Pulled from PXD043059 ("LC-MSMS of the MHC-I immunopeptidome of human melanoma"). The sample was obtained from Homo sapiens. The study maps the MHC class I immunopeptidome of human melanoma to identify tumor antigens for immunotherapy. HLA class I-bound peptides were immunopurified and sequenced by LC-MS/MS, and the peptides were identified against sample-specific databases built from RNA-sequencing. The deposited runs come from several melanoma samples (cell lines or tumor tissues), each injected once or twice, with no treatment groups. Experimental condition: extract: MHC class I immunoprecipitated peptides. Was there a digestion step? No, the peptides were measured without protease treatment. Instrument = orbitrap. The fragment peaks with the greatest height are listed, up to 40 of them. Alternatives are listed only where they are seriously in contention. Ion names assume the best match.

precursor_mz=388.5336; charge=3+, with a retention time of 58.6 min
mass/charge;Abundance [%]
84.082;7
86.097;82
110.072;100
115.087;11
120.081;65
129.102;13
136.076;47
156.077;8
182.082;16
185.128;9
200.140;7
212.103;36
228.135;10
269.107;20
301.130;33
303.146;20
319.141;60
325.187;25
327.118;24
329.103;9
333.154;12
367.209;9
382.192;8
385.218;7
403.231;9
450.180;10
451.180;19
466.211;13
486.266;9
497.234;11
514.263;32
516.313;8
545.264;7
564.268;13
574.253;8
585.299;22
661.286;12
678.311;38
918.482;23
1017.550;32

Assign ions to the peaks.
303.146 [y2] | 466.211 [y3] | 385.218 [b3] | 514.263 [b4] | 585.299 [b5] | 367.209 [b3-H2O] | 497.234 [b4-NH3] | 486.266 [a4] | 185.128 [internal-AI] | 301.130 [internal-YH] | 86.097 [immonium L/I] | 110.072 [immonium H] | 120.081 [immonium F] | 136.076 [immonium Y]

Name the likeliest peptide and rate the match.
IRDEAIYHF, firm

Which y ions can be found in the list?
y2 and y3.

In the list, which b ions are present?
b3, b4 and b5.